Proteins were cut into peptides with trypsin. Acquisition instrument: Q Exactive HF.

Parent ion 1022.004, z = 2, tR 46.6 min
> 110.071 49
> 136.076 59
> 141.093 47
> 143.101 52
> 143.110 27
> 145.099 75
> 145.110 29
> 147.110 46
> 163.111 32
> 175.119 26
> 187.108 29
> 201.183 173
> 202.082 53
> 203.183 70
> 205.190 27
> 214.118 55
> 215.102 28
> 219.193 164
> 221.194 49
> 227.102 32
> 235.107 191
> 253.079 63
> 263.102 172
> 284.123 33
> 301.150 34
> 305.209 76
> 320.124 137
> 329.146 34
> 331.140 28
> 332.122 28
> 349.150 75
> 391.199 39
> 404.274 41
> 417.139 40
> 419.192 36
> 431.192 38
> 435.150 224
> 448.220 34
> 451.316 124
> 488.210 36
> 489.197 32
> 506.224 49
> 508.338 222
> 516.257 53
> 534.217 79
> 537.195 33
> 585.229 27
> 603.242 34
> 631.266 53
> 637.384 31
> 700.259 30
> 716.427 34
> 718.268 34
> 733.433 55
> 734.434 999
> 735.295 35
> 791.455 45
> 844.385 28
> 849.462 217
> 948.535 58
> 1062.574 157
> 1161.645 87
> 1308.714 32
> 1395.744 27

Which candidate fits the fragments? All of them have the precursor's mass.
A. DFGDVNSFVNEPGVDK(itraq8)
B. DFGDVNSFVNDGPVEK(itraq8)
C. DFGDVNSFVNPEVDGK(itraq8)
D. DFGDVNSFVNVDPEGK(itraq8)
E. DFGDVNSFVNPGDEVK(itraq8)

Best fit: D

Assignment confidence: 0.99
What each peak is: int. DV-CO = 187.108; int. NS = 202.082; int. VN = 214.118; int. DV = 215.102; int. PE = 227.102; a2 = 235.107; b2 = 263.102; int. PEG = 284.123; int. VNS = 301.150; b3 = 320.124; int. DVN = 329.146; int. NSF-H2O = 331.140; int. NSF = 349.150; b4-H2O = 417.139; int. FGDV = 419.192; b4 = 435.150; int. VNSF = 448.220; y1 = 451.316; a5 = 506.224; y2 = 508.338; b5 = 534.217; y3 = 637.384; y4-H2O = 716.427; b7-NH3 = 718.268; y4 = 734.434; b7 = 735.295; y5 = 849.462; y6 = 948.535; y7 = 1062.574; y8 = 1161.645; y9 = 1308.714; y10 = 1395.744